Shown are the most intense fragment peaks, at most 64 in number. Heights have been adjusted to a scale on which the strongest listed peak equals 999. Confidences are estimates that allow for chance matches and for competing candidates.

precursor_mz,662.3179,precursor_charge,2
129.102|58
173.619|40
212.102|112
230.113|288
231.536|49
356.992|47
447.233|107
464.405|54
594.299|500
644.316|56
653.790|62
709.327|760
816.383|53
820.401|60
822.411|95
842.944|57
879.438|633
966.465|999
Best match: GATQSGIN(+0.98)FGNTR
Estimated probability: 99%
Could also be: nothing close
Modifications: deamidation on N8 | Molecular formula: C54H86N18O21 | Calculated monoisotopic mass: 1322.6215 Da | Precursor error: -0.2 ppm | Intensity explained: 87% | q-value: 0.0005 | Measured neutral mass: 1322.621 Da
Marked peaks: b3-18 (212.102), b3 (230.113), y4 (447.233), y5 (594.299), y6 (709.327), y7 (822.411), y8 (879.438), y9 (966.465)

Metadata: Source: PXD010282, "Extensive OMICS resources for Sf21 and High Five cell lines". The study covers Spodoptera frugiperda and Trichoplusia ni. Sample details: strain: High Five; material: cells; extract: tryptic peptides, high pH reversed-phase prefractionated; method: MaxQuant Andromeda peak list, HCD FTMS. Digestion of the proteins employed trypsin. Where isotope peaks gave a fragment's charge, it was converted to its singly charged m/z.